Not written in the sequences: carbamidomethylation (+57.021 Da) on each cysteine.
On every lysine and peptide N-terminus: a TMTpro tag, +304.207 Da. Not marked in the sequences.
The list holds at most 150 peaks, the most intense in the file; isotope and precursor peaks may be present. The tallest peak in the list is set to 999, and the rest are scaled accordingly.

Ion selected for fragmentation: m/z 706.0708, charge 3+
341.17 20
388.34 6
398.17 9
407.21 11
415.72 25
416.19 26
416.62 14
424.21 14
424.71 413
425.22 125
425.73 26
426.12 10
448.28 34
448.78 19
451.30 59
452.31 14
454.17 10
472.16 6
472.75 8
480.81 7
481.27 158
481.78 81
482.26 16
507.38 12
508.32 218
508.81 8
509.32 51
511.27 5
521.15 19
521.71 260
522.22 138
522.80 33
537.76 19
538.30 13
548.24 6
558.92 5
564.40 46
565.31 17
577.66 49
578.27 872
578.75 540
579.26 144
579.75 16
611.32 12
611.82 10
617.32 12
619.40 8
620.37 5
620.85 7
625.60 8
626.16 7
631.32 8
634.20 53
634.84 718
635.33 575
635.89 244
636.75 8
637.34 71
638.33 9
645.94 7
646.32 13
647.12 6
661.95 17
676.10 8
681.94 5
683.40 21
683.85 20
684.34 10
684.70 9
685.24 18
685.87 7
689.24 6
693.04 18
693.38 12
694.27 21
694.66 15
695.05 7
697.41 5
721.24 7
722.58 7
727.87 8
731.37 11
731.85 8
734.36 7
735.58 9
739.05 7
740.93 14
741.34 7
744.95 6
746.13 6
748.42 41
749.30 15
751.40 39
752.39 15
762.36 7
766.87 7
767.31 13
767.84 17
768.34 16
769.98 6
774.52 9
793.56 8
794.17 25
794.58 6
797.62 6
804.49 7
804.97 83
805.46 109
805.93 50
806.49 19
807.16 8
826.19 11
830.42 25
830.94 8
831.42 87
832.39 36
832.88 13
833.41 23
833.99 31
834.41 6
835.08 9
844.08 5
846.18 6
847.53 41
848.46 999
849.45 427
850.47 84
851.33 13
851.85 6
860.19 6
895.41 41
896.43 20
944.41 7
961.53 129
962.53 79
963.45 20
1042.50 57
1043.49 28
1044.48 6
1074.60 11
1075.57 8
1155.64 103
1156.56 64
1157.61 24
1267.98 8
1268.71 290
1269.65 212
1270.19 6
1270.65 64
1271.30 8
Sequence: GDATVFFILPNEGK
Match confidence: 0.99
Modifications: only the fixed ones
Chemical formula: C86[13C]14H156N18[15N]4O27
Precursor error: +2.1 ppm
Matched intensity: 61%
Cleavages seen: 9 of 13
Order taken from the database: G1-V5
Marked peaks: 424.71 -> y5++ | 451.30 -> y1 | 452.31 -> y1 isotope | 481.27 -> y6++ | 508.32 -> y2 | 521.71 -> b7++ | 578.27 -> b8++ | 634.84 -> b9++ | 637.34 -> y3 | 638.33 -> y3 isotope | 683.40 -> b10++ | 748.42 -> b5 | 749.30 -> b5 isotope | 751.40 -> y4 | 752.39 -> y4 isotope | 804.97 -> b12++ | 830.42 -> y5-H2O | 831.42 -> y5-NH3 | 832.39 -> y5-NH3 isotope | 848.46 -> y5 | 849.45 -> y5 isotope | 895.41 -> b6 | 896.43 -> b6 isotope | 961.53 -> y6 | 962.53 -> y6 isotope | 1042.50 -> b7 | 1043.49 -> b7 isotope | 1155.64 -> b8 | 1156.56 -> b8 isotope | 1268.71 -> b9 | 1269.65 -> b9 isotope

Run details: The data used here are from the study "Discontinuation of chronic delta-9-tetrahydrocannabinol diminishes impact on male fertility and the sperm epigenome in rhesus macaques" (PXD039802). Organism of origin: Macaca mulatta. Experimental condition: run type: fraction series; material: seminal fluid; mixed conditions: pre-THC, moderate THC, heavy THC and post-discontinuation samples plus pooled reference. Proteolysis was carried out with trypsin. Acquired on Orbitrap Fusion. Fragment tolerance: 0.5 m/z.